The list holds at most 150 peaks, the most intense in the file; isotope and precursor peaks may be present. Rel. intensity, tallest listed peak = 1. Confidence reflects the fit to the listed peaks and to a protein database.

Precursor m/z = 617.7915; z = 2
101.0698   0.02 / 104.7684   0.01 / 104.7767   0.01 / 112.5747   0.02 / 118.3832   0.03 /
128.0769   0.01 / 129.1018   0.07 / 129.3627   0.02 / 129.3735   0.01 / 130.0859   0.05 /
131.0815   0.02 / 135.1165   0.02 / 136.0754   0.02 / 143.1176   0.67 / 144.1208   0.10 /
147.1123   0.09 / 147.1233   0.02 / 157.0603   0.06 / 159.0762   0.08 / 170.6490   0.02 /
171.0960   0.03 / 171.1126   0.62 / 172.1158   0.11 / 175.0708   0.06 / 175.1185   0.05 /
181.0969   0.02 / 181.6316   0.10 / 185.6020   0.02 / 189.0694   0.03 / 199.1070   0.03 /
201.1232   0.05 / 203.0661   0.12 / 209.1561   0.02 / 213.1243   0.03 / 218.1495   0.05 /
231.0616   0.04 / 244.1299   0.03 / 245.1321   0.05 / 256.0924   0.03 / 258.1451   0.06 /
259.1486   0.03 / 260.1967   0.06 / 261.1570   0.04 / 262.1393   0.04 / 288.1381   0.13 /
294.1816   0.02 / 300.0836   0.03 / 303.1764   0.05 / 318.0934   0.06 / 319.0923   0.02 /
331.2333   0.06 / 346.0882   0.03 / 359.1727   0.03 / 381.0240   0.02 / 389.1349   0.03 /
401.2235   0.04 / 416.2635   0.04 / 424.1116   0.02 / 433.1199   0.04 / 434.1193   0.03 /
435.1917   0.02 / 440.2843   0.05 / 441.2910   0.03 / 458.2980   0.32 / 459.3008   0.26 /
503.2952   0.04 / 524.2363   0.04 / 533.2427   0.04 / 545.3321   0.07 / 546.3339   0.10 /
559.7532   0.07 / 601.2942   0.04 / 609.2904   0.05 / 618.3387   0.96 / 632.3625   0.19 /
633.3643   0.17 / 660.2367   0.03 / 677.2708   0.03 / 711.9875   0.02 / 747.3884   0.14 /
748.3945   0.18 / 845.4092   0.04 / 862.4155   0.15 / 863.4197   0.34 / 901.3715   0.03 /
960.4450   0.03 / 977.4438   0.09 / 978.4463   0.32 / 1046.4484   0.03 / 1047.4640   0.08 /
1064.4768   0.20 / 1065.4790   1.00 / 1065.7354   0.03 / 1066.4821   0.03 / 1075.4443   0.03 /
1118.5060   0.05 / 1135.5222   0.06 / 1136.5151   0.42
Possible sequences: {"VASDDDSSPTLK": "very high, 99%"}
Chemical formula: C50H83N13O23
Monoisotopic mass: 1233.5725 Da
Error: -3.3 ppm
Share of listed intensity explained: 39%
Observed mass: 1233.568 Da
Cleavage: one end was not made by the enzyme
Annotation:
129.1018	y_1-H2O
130.0859	y_1-NH3
131.0815	int AS-CO
143.1176	a_2
144.1208	a_2 iso1
147.1123	y_1
157.0603	int SS-H2O
159.0762	int AS
171.1126	b_2
172.1158	b_2 iso1
175.0708	int SS
181.0969	int PT-H2O
199.1070	int PT
203.0661	int SD
231.0616	int DD
258.1451	b_3
259.1486	b_3 iso1
260.1967	y_2
300.0836	int SDD-H2O
318.0934	int SDD
346.0882	int DDD
433.1199	int SDDD
440.2843	y_4-H2O
441.2910	y_4-H2O iso1
458.2980	y_4
545.3321	y_5
632.3625	y_6
747.3884	y_7
862.4155	y_8
977.4438	y_9
1064.4768	y_10
1135.5222	y_11

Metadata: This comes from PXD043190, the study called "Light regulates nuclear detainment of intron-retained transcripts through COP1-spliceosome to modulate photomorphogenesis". organism=Arabidopsis thaliana. Conditions of this sample: genotype: DCS2 overexpression (YFP tag); treatment: immunoprecipitation bait DCS2 (YFP tag). Digestion of the proteins employed trypsin. Tandem mass spectra were obtained on Orbitrap Fusion by means of HCD fragmentation.